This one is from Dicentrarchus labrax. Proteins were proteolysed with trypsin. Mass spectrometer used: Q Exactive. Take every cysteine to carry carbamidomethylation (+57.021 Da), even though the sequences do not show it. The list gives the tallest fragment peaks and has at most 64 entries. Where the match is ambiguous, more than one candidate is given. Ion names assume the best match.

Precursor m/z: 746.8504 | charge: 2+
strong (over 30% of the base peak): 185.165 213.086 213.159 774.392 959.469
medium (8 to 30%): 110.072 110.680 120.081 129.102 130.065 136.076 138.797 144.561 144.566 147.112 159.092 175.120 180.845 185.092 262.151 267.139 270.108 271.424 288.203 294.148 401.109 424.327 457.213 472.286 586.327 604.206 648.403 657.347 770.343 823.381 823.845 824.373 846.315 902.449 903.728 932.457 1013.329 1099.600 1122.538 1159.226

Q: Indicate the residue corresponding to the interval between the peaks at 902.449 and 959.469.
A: Gap: 57.020 | Match: glycine (G) | Residue mass: 57.021

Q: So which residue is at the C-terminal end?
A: R = arginine.

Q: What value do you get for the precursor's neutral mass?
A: 1491.686 Da, obtained as 2 × (m/z − 1.00728).

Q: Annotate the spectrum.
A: 175.120 [y1+], 262.151 [y2+], 472.286 [y4+], 586.327 [y5+], 774.392 [y7+], 902.449 [y8+], 959.469 [y9+], 1122.538 [y10+], 270.108 [GPD internal], 136.076 [immonium Y]

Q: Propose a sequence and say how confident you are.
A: TGPDYGQGMNPISR, good